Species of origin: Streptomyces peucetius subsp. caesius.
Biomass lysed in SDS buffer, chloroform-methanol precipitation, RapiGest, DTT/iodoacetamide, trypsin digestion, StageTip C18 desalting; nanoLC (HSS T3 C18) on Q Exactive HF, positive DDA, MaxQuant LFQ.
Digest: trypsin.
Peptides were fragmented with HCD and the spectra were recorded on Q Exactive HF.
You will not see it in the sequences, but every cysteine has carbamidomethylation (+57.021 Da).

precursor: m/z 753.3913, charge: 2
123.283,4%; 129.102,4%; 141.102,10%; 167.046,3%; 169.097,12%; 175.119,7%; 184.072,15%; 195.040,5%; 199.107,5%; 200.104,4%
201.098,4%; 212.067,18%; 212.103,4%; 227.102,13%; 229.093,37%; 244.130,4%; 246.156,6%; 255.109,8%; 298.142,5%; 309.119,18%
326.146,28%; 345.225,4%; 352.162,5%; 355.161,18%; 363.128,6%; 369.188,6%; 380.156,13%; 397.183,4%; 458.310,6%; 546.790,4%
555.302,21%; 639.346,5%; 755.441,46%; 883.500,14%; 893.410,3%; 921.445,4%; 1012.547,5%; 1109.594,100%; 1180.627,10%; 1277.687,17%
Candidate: NNPAPEQPAELVAR
How sure: firm
Theoretical neutral mass: 1504.7634 Da
Mass error: +3.1 ppm
Explained intensity: 87%
Bonds covered: 10 of 13
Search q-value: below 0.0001
Precursor neutral mass: 1504.768 Da
Order taken from the database: P8-E10
Marked peaks: 141.102: PA-CO internal, 169.097: PA internal, 175.119: y1+, 199.107: PE-CO internal, 201.098: a2+, 212.067: b2-NH3+, 212.103: NP internal, 227.102: PE internal, 229.093: b2+, 246.156: y2+, 298.142: APE internal, 309.119: b3-NH3+, 326.146: b3+, 345.225: y3+, 355.161: PEQ internal, 369.188: a4+, 380.156: b4-NH3+, 397.183: b4+, 458.310: y4+, 546.790: y10-NH3++, 555.302: y10++, 639.346: y12++, 755.441: y7+, 883.500: y8+, 1012.547: y9+, 1109.594: y10+, 1180.627: y11+, 1277.687: y12+